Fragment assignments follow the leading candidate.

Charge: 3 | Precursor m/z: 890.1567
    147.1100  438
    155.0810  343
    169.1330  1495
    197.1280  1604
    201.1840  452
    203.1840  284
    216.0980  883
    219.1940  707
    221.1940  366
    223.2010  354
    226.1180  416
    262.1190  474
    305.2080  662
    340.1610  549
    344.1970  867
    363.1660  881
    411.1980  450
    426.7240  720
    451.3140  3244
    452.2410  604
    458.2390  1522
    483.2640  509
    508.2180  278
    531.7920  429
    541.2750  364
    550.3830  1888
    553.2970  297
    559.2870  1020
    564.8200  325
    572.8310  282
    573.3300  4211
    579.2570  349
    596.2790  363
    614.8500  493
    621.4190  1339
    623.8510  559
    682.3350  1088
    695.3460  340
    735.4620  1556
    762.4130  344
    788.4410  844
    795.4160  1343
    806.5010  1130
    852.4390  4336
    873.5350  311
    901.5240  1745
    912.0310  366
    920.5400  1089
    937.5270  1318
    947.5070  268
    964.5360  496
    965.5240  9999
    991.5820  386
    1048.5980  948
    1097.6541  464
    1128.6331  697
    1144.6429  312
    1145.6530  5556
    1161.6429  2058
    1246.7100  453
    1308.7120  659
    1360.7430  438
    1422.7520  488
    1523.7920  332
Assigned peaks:
451.3140  y1 +K(+304.21)
550.3830  y2 +V
621.4190  y3 +A
735.4620  y4 +N
806.5010  y5 +A
920.5400  y6 +N
991.5820  y7 +A
1048.5980  y8 +G
1145.6530  y9 +P
573.3300  y9++
1246.7100  y10 +T
623.8510  y10++
1360.7430  y11 +N
937.5270  y16++
452.2410  b1 +(+304.21)-M(+15.99)
553.2970  b2 +T
682.3350  b3 +E
795.4160  b4 +I
852.4390  b5 +G
965.5240  b6 +I
1161.6429  b8 +PV
1308.7120  b9 +F
1422.7520  b10 +N
1523.7920  b11 +T
1128.6331  y9-NH3
564.8200  y9-NH3++
614.8500  y10-H2O++
788.4410  b5-CH4SO
901.5240  b6-CH4SO
947.5070  b6-H2O
155.0810  int(PG)
169.1330  int(PV-CO)
197.1280  int(PV)
216.0980  int(NT)
226.1180  int(PGA)
262.1190  int(FN)
340.1610  int(PGAN)
344.1970  int(PVF)
363.1660  int(FNT)
411.1980  int(PGANA)
458.2390  int(PVFN)
559.2870  int(PVFNT)
Assignment: (+304.21)-M(+15.99)TEIGIPVFNTPGANANAVK(+304.21) (moderate); (+304.21)-M(+15.99)TELGIPVFNTPGANANAVK(+304.21) (very low)
Observed mass: 2667.448 Da

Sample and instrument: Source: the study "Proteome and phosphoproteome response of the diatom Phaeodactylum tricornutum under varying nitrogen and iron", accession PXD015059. Source species: Phaeodactylum tricornutum. The diatom Phaeodactylum tricornutum was grown under varying iron levels over a diel cycle, or under short-term nitrogen changes with different nitrogen sources. The proteome and phosphoproteome were profiled with iTRAQ labelling to find phosphorylation changes tied to nutrient status. Sample conditions: material: cells. Proteins were cut into peptides with trypsin. Measurements were performed with LTQ Orbitrap Velos as the instrument.